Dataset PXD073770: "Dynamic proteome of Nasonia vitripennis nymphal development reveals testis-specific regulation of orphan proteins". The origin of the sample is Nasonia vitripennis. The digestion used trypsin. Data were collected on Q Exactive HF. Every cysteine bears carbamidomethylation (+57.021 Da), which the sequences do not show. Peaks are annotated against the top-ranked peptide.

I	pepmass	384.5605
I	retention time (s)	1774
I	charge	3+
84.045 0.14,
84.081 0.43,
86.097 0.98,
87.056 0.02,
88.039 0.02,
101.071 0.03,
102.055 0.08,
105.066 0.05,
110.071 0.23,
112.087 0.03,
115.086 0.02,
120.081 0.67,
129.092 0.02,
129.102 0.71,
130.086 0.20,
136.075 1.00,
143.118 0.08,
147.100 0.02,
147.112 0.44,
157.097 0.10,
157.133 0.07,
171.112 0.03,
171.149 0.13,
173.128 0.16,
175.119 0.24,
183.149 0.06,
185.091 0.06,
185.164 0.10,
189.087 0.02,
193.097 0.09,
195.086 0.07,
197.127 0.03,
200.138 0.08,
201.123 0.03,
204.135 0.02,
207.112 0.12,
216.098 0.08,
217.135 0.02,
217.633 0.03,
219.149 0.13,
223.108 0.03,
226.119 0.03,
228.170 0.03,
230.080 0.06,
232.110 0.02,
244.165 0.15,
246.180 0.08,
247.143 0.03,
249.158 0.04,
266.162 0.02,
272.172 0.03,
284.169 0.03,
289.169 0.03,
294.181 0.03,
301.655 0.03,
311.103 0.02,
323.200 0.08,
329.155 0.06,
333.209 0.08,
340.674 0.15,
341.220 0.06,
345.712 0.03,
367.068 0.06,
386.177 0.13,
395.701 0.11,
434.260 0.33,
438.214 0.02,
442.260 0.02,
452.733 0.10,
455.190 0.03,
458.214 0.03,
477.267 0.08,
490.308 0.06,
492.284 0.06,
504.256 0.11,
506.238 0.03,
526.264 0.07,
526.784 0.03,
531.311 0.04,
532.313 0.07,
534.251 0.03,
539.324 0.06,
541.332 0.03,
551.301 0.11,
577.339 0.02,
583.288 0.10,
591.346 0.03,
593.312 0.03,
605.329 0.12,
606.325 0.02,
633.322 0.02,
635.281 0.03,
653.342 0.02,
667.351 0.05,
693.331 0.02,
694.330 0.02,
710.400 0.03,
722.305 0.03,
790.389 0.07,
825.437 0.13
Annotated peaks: 147.112 = y1, 246.180 = y2, 333.209 = y3, 434.260 = y4, 217.633 = y4^2+, 710.400 = y6, 825.437 = y7, 477.267 = y8^2+, 442.260 = b4, 605.329 = b5, 129.102 = y1-H2O, 130.086 = y1-NH3, 228.170 = y2-H2O, 171.149 = a2, 84.081 = immonium K-NH3, 86.097 = immonium L/I, 88.039 = immonium D, 136.075 = immonium Y
Best hit: VVKDYITSVK
Confidence in the match: almost certain
Chemical formula: C53H90N12O16 | Theoretical neutral mass: 1150.6598 Da | Backbone bonds with an ion: 8 of 9 | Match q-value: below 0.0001 | From protein: Uridine 5'-monophosphate synthase (100123466, A0A7M7GGZ4) | Location: 191-200 | Taxon: Nasonia vitripennis | Observed mass: 1150.660 Da | Stretches of unproven order: none